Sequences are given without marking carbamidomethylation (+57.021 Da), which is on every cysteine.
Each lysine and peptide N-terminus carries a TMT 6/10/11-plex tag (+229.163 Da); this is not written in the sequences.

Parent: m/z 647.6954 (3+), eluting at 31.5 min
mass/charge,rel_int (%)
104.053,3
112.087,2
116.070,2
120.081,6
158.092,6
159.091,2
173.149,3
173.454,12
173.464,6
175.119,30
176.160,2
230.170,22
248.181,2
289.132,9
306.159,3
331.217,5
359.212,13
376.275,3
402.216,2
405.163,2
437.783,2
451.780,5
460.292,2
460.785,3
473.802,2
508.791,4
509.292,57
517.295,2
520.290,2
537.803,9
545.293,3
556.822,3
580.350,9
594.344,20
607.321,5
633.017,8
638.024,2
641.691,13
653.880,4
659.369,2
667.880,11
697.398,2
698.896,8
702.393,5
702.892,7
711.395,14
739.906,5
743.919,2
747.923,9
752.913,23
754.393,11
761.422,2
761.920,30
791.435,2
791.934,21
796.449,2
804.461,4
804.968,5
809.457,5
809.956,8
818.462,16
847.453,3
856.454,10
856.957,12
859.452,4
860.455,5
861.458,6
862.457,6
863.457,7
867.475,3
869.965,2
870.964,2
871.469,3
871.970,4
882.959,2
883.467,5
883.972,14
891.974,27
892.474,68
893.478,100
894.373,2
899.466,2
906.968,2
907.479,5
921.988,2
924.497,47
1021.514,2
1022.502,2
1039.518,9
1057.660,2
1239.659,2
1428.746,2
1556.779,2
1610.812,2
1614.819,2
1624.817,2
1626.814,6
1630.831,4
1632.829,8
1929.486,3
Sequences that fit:
1) EWKDGLFSTIMR [high]
Mods: only the fixed ones | Formula: C83[13C]8H143N19[15N]2O23S | Error: +2.5 ppm | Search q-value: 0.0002 | Precursor neutral mass: 1940.064 Da | Order not fixed by the main ion series: none
Explained peaks:
509.292 → b4++
924.497 → y8
761.920 → b9++
175.119 → y1
752.913 → b9-H2O++
230.170 → whole tag
791.934 → y11++
594.344 → b6++
818.462 → b10++
883.972 → b11++
711.395 → b8++
641.691 → prec-H2O+++
359.212 → b1
667.880 → b7++
754.393 → y6
1039.518 → y9
289.132 → y2-NH3
537.803 → b5++
809.956 → b10-H2O++ iso1
698.896 → y10++
702.892 → b8-H2O++ iso1
158.092 → y1-NH3
120.081 → immonium F
607.321 → y5
809.457 → b10-H2O++
702.393 → b8-H2O++
331.217 → a1
907.479 → y8-NH3
451.780 → b3++
104.053 → immonium M
545.293 → b2
867.475 → y7
306.159 → y2
520.290 → y4
659.369 → b7-NH3++
112.087 → immonium R-NH3
402.216 → y3-NH3
159.091 → immonium W
1022.502 → y9-NH3
517.295 → a2
1021.514 → y9-H2O

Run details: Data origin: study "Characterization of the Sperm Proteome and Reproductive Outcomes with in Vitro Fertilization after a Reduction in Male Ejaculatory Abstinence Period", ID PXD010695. Sample origin: Homo sapiens. Recorded for this sample: material: sperm from semen; clinical group: normal. The protein sample was treated with trypsin for digestion. Mass spectrometer Orbitrap Fusion, fragmentation HCD.